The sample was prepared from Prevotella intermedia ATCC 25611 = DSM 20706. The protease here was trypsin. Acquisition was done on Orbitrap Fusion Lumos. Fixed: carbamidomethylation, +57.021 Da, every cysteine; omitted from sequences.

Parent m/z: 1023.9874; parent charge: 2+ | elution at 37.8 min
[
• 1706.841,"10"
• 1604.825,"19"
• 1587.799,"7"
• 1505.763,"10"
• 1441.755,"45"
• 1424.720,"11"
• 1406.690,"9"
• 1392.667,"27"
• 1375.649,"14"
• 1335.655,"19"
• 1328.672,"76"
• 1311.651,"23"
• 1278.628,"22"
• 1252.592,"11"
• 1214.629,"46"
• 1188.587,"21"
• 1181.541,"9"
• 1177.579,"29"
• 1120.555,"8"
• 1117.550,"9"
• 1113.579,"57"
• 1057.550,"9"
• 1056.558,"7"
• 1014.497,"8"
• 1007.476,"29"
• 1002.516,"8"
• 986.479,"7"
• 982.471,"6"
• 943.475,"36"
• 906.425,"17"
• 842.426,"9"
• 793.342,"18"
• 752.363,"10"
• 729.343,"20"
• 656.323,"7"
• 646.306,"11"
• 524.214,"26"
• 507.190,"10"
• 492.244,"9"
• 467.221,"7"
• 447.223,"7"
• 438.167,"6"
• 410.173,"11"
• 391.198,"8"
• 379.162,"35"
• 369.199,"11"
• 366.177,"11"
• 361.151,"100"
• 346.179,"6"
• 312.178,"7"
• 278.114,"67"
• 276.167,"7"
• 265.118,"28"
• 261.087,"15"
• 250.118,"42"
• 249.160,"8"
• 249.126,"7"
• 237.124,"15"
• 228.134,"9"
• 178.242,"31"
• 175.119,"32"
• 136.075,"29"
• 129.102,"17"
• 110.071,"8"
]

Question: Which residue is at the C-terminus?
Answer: Arginine, written R.

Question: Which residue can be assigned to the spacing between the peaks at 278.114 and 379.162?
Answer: A difference of 101.048 is observed; it matches threonine (T), residue mass 101.048.

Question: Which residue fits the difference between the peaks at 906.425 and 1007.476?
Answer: That is a gap of 101.051, so it matches threonine (T) (residue mass 101.048).

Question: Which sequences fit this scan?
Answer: NYTYLNTGLTIM(ox)YNGHR (0.99)

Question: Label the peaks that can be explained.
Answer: 361.151: b3-H2O, 1328.672: y12-CH4SO, 278.114: b2, 1113.579: y10-CH4SO, 1214.629: y11-CH4SO, 1441.755: y13-CH4SO, 250.118: a2, 943.475: y8-CH4SO, 379.162: b3, 175.119: y1, 1007.476: y8, 136.075: imm Y, 1177.579: y10, 265.118: int YT, 1392.667: y12, 524.214: b4-H2O, 1278.628: y11, 729.343: y6-CH4SO, 1604.825: y14-CH4SO, 793.342: y6, 906.425: y7, 237.124: int YT-CO, 261.087: b2-NH3, 1375.649: y12-NH3, 369.199: y3, 646.306: y5, 1505.763: y13, 228.134: int LN, 842.426: y7-CH4SO, 492.244: int TYLN, 110.071: imm H, 391.198: int YLN, 1120.555: y9, 1056.558: y9-CH4SO, 312.178: y2